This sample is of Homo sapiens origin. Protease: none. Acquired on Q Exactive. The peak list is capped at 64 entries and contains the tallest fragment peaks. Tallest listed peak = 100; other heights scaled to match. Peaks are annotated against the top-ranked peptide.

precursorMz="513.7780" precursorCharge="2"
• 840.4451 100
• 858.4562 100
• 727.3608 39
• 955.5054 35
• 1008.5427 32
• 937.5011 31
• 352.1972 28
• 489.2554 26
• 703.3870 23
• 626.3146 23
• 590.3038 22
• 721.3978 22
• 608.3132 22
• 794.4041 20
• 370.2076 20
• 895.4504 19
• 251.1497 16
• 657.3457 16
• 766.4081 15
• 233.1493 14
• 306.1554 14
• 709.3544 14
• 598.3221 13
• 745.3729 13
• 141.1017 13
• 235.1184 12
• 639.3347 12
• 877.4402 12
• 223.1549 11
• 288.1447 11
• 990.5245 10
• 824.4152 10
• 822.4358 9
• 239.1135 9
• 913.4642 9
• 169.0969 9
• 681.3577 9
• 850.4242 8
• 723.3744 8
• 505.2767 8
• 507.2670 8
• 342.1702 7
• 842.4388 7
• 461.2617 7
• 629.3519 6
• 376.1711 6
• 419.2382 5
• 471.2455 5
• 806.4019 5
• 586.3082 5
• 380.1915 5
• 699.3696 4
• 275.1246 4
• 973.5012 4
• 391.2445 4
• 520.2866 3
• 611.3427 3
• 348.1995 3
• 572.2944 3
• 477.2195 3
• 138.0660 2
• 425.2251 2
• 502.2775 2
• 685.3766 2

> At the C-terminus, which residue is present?
L/I, leucine or isoleucine.

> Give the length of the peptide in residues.
9 residues in total.

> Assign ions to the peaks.
233.15,y2 +TL
370.21,y3 +H
507.27,y4 +H
608.31,y5 +T
721.40,y6 +L
858.46,y7 +H
955.51,y8 +P
169.10,b2 +AP
306.16,b3 +H
419.24,b4 +L
520.29,b5 +T
657.35,b6 +H
794.40,b7 +H
895.45,b8 +T
352.20,y3-18
489.26,y4-18
590.30,y5-18
703.39,y6-18
840.45,y7-18
937.50,y8-18
288.14,b3-18
502.28,b5-18
639.33,b6-18
877.44,b8-18
141.10,a2
391.24,a4
629.35,a6
766.41,a7
223.15,internal HL-28
235.12,internal PH
239.11,internal TH
251.15,internal HL
275.12,internal HH
348.20,internal PHL
376.17,internal THH
477.22,internal THHT
586.31,internal PHLTH

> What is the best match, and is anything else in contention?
{"APHLTHHTL": "99%"}

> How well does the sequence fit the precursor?
Error +0.8 ppm vs. calculated m/z 513.7776.

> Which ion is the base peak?
m/z 840.4451 corresponds to y7-18, i.e. the last 7 residues (HLTHHTL), charge 1+ after loss of water.